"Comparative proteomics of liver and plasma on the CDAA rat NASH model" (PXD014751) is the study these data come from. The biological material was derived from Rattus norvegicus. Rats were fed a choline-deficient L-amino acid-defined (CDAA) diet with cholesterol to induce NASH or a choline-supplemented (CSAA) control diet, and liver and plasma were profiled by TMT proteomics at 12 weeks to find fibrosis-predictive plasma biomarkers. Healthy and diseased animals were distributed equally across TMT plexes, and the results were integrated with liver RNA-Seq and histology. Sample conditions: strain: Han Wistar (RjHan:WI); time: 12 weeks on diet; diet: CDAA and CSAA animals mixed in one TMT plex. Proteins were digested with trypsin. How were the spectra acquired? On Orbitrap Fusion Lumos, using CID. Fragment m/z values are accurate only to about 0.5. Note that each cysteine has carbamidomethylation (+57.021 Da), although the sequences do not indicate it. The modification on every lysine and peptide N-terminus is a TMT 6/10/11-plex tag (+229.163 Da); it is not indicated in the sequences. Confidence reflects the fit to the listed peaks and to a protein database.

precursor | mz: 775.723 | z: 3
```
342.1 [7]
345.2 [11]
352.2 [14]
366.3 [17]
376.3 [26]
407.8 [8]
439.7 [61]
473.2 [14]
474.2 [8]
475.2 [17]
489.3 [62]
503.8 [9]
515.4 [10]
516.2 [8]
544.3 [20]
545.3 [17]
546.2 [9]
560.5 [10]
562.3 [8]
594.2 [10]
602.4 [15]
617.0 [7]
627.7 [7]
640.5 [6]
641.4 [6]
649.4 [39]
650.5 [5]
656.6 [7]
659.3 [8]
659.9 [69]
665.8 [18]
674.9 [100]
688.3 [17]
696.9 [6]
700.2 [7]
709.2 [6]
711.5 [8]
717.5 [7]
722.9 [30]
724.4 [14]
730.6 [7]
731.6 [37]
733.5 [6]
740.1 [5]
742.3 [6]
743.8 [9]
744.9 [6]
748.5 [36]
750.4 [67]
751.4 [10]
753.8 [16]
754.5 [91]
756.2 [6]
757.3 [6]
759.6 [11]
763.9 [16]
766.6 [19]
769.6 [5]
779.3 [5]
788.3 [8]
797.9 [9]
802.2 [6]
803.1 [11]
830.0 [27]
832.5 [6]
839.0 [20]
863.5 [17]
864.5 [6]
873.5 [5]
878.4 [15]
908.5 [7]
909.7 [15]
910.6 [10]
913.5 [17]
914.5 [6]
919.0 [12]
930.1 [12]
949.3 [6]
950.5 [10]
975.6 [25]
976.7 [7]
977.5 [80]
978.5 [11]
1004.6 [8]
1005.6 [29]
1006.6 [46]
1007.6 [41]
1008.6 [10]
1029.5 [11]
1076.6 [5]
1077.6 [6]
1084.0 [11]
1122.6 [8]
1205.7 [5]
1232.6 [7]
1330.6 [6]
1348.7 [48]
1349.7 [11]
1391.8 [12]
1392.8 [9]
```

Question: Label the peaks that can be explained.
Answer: y10++ = 674.9, b6 = 977.5, b9++ = 659.9, y4 = 750.4, b5++ = 439.7, y10 = 1348.7, y7 = 1007.6, y3 = 649.4, b11-H2O++ = 722.9, b13-H2O++ = 830.0, y1 = 376.3, b15++ = 975.6, b13++ = 839.0, b4++ = 366.3, b10++ = 688.3, y5 = 863.5, b8++ = 602.4, b5 = 878.4, y11++ = 724.4, b14++ = 919.0, y10 isotope = 1349.7, b6 isotope = 978.5, y7 isotope = 1008.6, y6 = 950.5, y4 isotope = 751.4, b3 = 594.2, y12++ = 797.9, y8++ = 562.3, b12++ = 788.3, y8 = 1122.6, y5 isotope = 864.5, y4-NH3 = 733.5, y3 isotope = 650.5, b12-H2O++ = 779.3

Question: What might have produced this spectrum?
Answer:
1) YNSHM[+15.9949]VPEDGSLTCLK (confidence 0.99)

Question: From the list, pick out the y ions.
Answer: y1, y3, y4, y5, y6, y7, y8, y10, y11 and y12.

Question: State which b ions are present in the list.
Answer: b3, b4, b5, b6, b8, b9, b10, b12, b13, b14 and b15.